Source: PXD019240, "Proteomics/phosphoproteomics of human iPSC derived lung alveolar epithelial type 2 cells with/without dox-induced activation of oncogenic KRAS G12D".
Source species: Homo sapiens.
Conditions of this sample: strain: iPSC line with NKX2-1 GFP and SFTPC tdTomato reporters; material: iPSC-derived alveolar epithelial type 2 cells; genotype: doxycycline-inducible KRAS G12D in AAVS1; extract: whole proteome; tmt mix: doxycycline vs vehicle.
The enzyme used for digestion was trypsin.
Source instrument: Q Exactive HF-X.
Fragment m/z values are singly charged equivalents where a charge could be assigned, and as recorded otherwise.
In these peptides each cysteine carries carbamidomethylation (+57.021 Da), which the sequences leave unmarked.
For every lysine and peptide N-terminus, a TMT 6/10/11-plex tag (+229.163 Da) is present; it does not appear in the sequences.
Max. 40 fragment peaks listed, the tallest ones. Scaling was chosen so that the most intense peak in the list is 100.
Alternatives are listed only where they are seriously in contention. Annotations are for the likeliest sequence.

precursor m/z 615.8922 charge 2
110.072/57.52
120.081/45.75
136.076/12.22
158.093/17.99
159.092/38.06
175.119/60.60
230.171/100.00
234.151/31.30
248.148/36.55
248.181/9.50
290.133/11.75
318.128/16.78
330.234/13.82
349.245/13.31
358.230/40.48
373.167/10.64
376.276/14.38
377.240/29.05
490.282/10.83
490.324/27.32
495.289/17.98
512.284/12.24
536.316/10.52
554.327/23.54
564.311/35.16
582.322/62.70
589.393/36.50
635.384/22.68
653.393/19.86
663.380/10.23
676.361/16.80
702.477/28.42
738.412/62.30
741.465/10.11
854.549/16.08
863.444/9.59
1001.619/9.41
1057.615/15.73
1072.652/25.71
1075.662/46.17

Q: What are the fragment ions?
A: {"y1": 175.119, "y7": 741.465, "y8": 854.549, "b1": 377.240, "b2": 490.324, "b3": 589.393, "b4": 702.477, "y1-NH3": 158.093, "y5-NH3": 512.284, "a1": 349.245, "immonium F": 120.081, "tag ion": 230.171}

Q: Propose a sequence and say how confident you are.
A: FLVLPSLGR
Conf.: 0.98